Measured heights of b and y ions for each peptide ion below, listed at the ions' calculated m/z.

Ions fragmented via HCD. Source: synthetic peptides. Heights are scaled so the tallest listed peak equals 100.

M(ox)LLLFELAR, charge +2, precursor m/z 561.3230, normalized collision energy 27
175.1190 4 y1
246.1561 5 y2
261.1267 69 b2
359.2401 8 y3
374.2108 72 b3
487.2949 8 b4
488.2827 21 y4
634.3633 2 b5
635.3511 72 y5
748.4352 100 y6
763.4059 1 b6
861.5193 95 y7
974.6033 9 y8

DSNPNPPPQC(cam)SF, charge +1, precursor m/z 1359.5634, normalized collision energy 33
413.1489 3 y3
414.1619 2 b4
625.2576 2 b6
638.2603 14 y5
735.3130 43 y6
832.3658 100 y7
1043.4615 2 y9

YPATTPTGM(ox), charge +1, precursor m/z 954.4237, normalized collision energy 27
223.0747 5 y2
261.1234 5 b2
324.1224 3 y3
332.1605 4 b3
421.1751 100 y4
433.2082 5 b4
522.2228 18 y5
534.2559 25 b5
623.2705 6 y6
694.3076 2 y7
732.3563 5 b7
789.3777 5 b8
791.3604 10 y8

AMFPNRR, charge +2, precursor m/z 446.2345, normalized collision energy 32
175.1190 81 y1
203.0849 100 b2
271.6615 75 y4++
331.2201 3 y2
345.1957 90 y5++
350.1533 10 b3
410.7160 46 y6++
445.2630 5 y3
542.3157 75 y4
689.3842 29 y5
717.3501 14 b6
820.4247 3 y6

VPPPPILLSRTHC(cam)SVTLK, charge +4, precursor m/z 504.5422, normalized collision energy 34
147.1128 23 y1
197.1284 20 b2
260.1969 7 y2
294.1812 7 b3
354.1915 2 y6++
361.2445 10 y3
460.3130 4 y4
472.2660 2 y12+++
488.2867 5 b5
519.2853 1 b14+++
542.3116 23 y14+++
547.3450 5 y5
551.2953 2 y9++
574.6625 100 y15+++
594.8113 25 y10++
601.3708 6 b6
607.0135 41 y16+++
639.3644 6 y17+++
651.3533 40 y11++
707.3756 7 y6
707.8954 46 y12++
764.4374 14 y13++
812.9638 70 y14++
861.4902 32 y15++
910.0165 2 y16++
945.4822 1 y8

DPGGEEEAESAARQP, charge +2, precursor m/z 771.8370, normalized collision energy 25
116.0706 8 y1
213.0870 8 b2
244.1292 7 y2
270.1085 8 b3
327.1299 9 b4
400.2303 16 y3
456.1725 23 b5
471.2674 19 y4
542.3045 13 y5
585.2151 17 b6
629.3365 31 y6
650.2760 10 b13++
665.7971 3 y13++
714.3235 100 y14++
758.3792 22 y7
785.2948 15 b8
829.4163 25 y8
914.3374 15 b9
958.4589 17 y9
1001.3694 5 b10
1072.4065 5 b11
1087.5015 19 y10
1143.4436 5 b12
1216.5441 7 y11
1273.5656 5 y12
1299.5448 8 b13
1330.5869 6 y13
1427.6034 3 b14

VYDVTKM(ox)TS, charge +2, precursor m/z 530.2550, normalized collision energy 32
207.0975 9 y2
263.1390 52 b2
354.1329 26 y3
378.1660 81 b3
482.2279 35 y4
583.2756 70 y5
682.3440 38 y6
797.3710 100 y7
960.4343 40 y8

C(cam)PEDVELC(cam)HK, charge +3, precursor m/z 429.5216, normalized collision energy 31
147.1128 16 y1
222.6048 4 y3++
258.0907 13 b2
279.1469 16 y4++
284.1717 58 y2
343.6682 4 y5++
387.1333 28 b3
393.2024 9 y6++
444.2024 79 y3
450.7158 6 y7++
502.1602 100 b4
515.2371 7 y8++
557.2864 76 y4
563.7635 28 y9++
601.2286 31 b5
686.3290 53 y5
730.2712 10 b6
785.3975 13 y6
843.3553 1 b7
900.4244 24 y7
1029.4669 16 y8

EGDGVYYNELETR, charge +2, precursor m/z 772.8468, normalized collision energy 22
175.1190 3 y1
276.1666 12 y2
302.0983 5 b3
359.1198 6 b4
405.2092 11 y3
458.1881 31 b5
518.2933 10 y4
544.2563 4 y8++
593.7906 1 y9++
621.2515 10 b6
647.3359 8 y5
679.8148 3 y11++
708.3255 1 y12++
761.3788 31 y6
784.3148 5 b7
924.4421 51 y7
1027.4004 2 b9
1087.5055 100 y8
1140.4844 2 b10
1186.5739 4 y9
1243.5953 5 y10
1269.5270 2 b11

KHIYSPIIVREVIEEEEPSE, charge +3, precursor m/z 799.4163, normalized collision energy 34
148.0604 12 y1
235.0925 31 y2
266.1612 17 b2
315.1739 2 b5++
332.1452 100 y3
379.2452 15 b3
461.1878 3 y4
542.3085 6 b4
629.3406 7 b5
668.8904 2 b11++
718.4246 6 b12++
726.3933 1 b6
774.9667 8 b13++
839.4774 9 b7
904.0093 8 b15++
952.5615 2 b8
968.5306 11 b16++
1033.0519 18 b17++

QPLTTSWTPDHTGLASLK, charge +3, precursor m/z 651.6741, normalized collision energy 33
147.1128 36 y1
226.1186 3 b2
260.1969 16 y2
339.2027 3 b3
347.2289 10 y3
413.7427 21 y8++
418.2660 4 y4
471.2562 12 y9++
519.7825 52 y10++
531.3501 3 y5
570.3064 30 y11++
588.3715 22 y6
663.3461 5 y12++
689.4192 27 y7
706.8621 20 y13++
757.3859 16 y14++
807.9097 9 y15++
826.4781 18 y8
941.5051 12 y9
1038.5579 100 y10
1139.6055 19 y11
1325.6848 4 y12